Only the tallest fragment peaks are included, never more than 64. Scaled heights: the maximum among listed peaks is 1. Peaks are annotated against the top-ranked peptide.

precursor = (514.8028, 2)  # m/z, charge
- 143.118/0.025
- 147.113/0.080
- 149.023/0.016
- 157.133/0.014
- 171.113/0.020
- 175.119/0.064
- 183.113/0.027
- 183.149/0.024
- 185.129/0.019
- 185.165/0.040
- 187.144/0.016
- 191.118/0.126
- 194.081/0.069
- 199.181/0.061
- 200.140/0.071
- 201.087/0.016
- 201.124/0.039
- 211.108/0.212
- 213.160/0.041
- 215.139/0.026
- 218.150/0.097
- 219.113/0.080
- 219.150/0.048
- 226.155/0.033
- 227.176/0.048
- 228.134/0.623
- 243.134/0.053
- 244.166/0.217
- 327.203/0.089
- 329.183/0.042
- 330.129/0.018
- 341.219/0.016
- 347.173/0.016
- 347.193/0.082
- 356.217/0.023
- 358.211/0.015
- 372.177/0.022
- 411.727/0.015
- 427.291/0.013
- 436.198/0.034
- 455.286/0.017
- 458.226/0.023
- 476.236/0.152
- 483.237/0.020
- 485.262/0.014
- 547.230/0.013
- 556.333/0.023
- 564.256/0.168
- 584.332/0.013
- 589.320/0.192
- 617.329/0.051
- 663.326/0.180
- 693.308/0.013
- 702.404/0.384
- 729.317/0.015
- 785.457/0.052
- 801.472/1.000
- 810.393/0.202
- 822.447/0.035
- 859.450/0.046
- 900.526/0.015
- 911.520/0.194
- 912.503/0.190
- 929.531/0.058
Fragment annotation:
147.113 → y1
218.150 → y2
347.193 → y3
476.236 → y4
589.320 → y5
702.404 → y6
801.472 → y7
929.531 → y8
228.134 → b2
327.203 → b3
201.124 → y2-NH3
329.183 → y3-H2O
458.226 → y4-H2O
911.520 → y8-H2O
912.503 → y8-NH3
211.108 → b2-NH3
200.140 → a2
185.165 → int(VL-CO)
199.181 → int(LL-CO)
201.087 → int(EA)
213.160 → int(VL)
215.139 → int(LE-CO)
227.176 → int(LL)
243.134 → int(LE)
330.129 → int(EEA)
341.219 → int(QVL)
356.217 → int(LLE)
372.177 → int(LEE)
455.286 → int(VLLE)
485.262 → int(LLEE)
Peptide matches:
  VQVLLEEAK	99%
Mods: none | Monoisotopic mass: 1027.5914 Da | Precursor error: -0.3 ppm | Explained intensity: 69% | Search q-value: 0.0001 | Residues the ladder does not order: none

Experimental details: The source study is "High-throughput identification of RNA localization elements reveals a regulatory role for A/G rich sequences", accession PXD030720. Taxon: Mus musculus. The sample: material: RNA pull-down eluate from differentiated neuronal cell lysate; extract: desthiobiotinylated RNA affinity purification. The digestion used trypsin. Instrument of acquisition: Q Exactive HF. Peaks come from MaxQuant's processed lists, in which most multiply charged fragments are given as 1+.